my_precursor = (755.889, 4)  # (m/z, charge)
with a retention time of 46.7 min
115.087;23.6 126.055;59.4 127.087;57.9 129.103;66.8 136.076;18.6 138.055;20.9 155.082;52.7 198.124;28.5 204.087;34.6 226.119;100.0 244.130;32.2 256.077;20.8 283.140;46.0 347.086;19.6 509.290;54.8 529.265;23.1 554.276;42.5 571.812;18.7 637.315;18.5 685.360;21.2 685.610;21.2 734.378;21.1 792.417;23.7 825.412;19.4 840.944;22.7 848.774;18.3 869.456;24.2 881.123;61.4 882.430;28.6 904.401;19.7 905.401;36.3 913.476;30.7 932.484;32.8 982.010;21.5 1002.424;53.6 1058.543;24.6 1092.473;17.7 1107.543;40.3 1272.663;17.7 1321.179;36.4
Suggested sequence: PQGPPPQGGNKPQGPPPPGKPQGPPPQGDKS [0.90]
PTMs: none | Calculated mass: 3019.5264 Da | Matched intensity: 60% | Cleavages seen: 11 of 30 | Measured neutral mass: 3019.527 Da | Stretches of unproven order: P1-Q2, P6-K11, P12-Q13, P16-K20, P21-Q22, P24-S31
Fragment ions: 825.412: y8, 882.430: y9, 1107.543: y11, 554.276: y11(2+), 792.417: y16(2+), 840.944: y17(2+), 869.456: y18(2+), 982.010: y20(2+), 1272.663: y26(2+), 848.774: y26(3+), 1321.179: y27(2+), 881.123: y27(3+), 913.476: y28(3+), 685.360: y28(4+), 932.484: y29(3+), 226.119: b2, 283.140: b3, 1058.543: b11, 198.124: a2, 127.087: int(GP-CO), 155.082: int(GP), 244.130: int(DK), 685.610: y28(4+)+i

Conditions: The sample under study is from Homo sapiens. Conditions of this sample: material: stimulated saliva; extract: LysC and trypsin digest; method: nano-LC C18 reversed phase, Q Exactive HF, top12 DDA HCD. The method of fragmentation was HCD.